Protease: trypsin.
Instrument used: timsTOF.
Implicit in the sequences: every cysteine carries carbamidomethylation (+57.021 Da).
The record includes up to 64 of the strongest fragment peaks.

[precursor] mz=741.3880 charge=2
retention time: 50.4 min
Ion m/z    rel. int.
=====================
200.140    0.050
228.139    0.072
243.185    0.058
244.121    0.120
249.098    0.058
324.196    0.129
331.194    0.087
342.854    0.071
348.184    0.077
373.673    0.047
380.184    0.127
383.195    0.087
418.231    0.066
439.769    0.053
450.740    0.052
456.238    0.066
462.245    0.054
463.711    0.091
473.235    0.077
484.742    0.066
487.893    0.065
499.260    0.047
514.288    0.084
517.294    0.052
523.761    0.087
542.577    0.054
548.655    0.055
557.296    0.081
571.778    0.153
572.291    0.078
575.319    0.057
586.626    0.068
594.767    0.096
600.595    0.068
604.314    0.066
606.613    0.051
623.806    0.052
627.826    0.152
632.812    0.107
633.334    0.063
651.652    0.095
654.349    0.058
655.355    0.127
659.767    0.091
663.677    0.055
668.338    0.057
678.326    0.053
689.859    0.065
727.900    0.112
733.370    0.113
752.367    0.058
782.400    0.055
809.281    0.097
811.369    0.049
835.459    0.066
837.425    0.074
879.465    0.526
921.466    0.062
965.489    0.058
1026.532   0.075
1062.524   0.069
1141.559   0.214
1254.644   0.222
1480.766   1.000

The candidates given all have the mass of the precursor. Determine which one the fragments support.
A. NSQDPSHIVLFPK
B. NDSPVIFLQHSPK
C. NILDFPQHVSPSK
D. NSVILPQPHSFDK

NILDFPQHVSPSK, option C. Series b and y, matched ions: 1 for A, 2 for B, 12 for C and 1 for D.

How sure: near certain, 99%
Ions assigned:
mz,ion
200.140,a2
324.196,b3-NH3
331.194,y3
383.195,y7-NH3++
418.231,y4
456.238,b4
462.245,int PQHV
473.235,int LDFP
517.294,y5
627.826,y11++
654.349,y6
668.338,b12++
879.465,y8
965.489,b8
1026.532,y9
1141.559,y10
1254.644,y11